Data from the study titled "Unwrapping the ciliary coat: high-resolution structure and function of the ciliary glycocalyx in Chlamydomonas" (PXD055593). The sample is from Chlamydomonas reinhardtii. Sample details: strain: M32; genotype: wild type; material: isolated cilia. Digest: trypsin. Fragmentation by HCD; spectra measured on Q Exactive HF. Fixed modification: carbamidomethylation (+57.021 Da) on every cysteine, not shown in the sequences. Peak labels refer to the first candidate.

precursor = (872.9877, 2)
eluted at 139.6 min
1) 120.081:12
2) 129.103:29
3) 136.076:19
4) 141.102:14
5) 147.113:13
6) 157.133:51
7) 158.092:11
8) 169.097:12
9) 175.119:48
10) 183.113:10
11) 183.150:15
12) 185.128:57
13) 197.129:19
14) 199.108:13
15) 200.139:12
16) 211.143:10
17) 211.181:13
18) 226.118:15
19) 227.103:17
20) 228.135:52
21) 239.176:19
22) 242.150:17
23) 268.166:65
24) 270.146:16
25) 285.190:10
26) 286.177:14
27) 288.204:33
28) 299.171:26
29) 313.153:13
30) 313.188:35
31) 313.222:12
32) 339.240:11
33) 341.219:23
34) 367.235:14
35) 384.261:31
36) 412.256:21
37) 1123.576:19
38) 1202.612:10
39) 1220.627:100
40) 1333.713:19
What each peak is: y1 +R = 175.12 | y2 +L = 288.20 | y11 = 1123.58 | y12 +P = 1220.63 | y13 +L = 1333.71 | b2 +AL = 185.13 | b4 +AG = 313.19 | b5 +V = 412.26 | y1-NH3 = 158.09 | y12-H2O = 1202.61 | a2 = 157.13 | a4 = 285.19 | a5 = 384.26 | internal PA-CO = 141.10 | internal PA = 169.10 | internal LP-CO = 183.15 | internal LP = 211.14 | internal PAG = 226.12 | internal AGV = 228.14 | internal LAG = 242.15 | internal PAGS = 313.15 | internal LAGV = 341.22 | internal GVLP = 367.24 | Y immonium = 136.08
Leading candidate: ALAGVLPAGSASYVAELR
Conf.: 90%
Other contenders: none
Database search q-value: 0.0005; Organism: Chlamydomonas reinhardtii